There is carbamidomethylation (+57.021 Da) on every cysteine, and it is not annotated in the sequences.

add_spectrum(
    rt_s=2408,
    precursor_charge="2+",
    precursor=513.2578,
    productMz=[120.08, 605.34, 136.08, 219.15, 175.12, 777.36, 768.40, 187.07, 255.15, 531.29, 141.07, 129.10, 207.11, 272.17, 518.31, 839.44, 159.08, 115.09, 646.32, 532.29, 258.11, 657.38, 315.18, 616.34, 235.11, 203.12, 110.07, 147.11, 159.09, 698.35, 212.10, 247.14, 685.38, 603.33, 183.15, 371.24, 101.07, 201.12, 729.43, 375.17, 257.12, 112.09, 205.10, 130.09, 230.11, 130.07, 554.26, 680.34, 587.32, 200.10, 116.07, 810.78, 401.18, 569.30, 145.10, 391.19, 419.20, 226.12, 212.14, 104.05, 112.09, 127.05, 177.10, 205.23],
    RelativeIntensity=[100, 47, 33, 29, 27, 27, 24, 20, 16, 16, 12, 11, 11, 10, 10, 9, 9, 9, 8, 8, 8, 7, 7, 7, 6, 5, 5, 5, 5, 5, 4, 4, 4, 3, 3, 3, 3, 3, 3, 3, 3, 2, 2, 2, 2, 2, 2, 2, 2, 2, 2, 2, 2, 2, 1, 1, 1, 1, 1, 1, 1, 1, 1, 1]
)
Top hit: ADAYSFVPR
Assignment confidence: secure
Elemental formula: C47H68N12O14 | Share of listed intensity explained: 65% | Bonds covered: 7 of 8 | From protein: TldD/PmbA (TPE_2187, S6A4Q5) | Protein positions: 158-166 | Neutral mass: 1024.501 Da | Stretches of unproven order: A1-D2
Peak identities: 112.09 [imm R-NH3], 120.08 [imm F], 136.08 [imm Y], 159.08 [a2], 175.12 [y1], 187.07 [b2], 207.11 [AY-CO internal], 219.15 [FV-CO internal], 230.11 [a3], 235.11 [AY internal], 247.14 [FV internal], 255.15 [y2-NH3], 258.11 [b3], 272.17 [y2], 371.24 [y3], 518.31 [y4], 605.34 [y5], 768.40 [y6], 839.44 [y7]

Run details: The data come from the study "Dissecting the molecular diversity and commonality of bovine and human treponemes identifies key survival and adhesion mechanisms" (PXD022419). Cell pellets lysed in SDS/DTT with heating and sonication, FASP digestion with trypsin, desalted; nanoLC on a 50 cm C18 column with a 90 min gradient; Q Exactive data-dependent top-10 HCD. The sample: organism: Treponema pedis; material: cell pellet. Proteolysis was carried out with trypsin. The mass spectrometer used for acquisition was Q Exactive.